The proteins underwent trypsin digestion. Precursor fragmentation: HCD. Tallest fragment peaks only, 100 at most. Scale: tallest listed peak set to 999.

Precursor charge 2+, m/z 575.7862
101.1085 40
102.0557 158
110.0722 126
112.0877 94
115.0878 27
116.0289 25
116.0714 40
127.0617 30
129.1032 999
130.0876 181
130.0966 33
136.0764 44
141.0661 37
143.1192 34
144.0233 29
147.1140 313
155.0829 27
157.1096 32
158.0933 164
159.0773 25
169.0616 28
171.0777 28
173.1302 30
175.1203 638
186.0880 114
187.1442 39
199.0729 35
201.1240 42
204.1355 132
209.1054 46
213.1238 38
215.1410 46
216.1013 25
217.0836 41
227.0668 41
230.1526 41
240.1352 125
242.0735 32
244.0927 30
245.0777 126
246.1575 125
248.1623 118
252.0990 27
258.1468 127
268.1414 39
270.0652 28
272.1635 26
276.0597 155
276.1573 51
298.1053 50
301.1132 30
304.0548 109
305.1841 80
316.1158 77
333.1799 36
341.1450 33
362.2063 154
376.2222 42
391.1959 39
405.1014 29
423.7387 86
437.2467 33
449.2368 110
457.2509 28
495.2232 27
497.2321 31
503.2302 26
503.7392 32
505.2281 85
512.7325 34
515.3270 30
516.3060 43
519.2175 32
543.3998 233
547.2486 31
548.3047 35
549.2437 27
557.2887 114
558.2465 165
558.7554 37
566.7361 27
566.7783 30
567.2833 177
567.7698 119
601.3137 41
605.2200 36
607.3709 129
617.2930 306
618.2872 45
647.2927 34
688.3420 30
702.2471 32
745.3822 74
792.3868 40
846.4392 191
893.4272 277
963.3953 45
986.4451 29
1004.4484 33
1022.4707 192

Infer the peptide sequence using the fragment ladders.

Precursor record: m/z 575.7862 | charge 2+ | neutral mass 1149.558 Da.

y series | from C-terminus | start H2O + H+ (19.018):
y1 147.1140: +128.0962 = K
y2 248.1623: +101.0483 = T
y3 362.2063: +114.0440 = N
y4 449.2368: +87.0305 = S
y5 548.3047: +99.0679 = V
y7 792.3868: +244.0821 = tentatively D + E, or M(+15.99) + P, order unknown
y8 893.4272: +101.0404 = T
y9 1022.4707: +129.0435 = E
MH+ exceeds the last y ion by 128.09, corresponding to K

So far the sequence reads KET[244.0821 Da]VSNTK, with masses in place of the unread parts.

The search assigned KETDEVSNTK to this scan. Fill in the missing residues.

244.0821 Da is DE, whose residues add up to 244.070.
The peptide's calculated mass is 1149.551 Da.

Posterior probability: 99%
Fragment ions:
- 101.11: a1
- 102.06: imm E
- 129.10: y1-H2O
- 130.09: y1-NH3
- 147.11: y1
- 230.15: a2
- 240.14: b2-H2O
- 248.16: y2
- 258.15: b2
- 362.21: y3
- 449.24: y4
- 503.23: y9-NH3++
- 548.30: y5
- 566.78: prec-H2O++
- 792.39: y7
- 893.43: y8
- 986.45: b9-H2O
- 1022.47: y9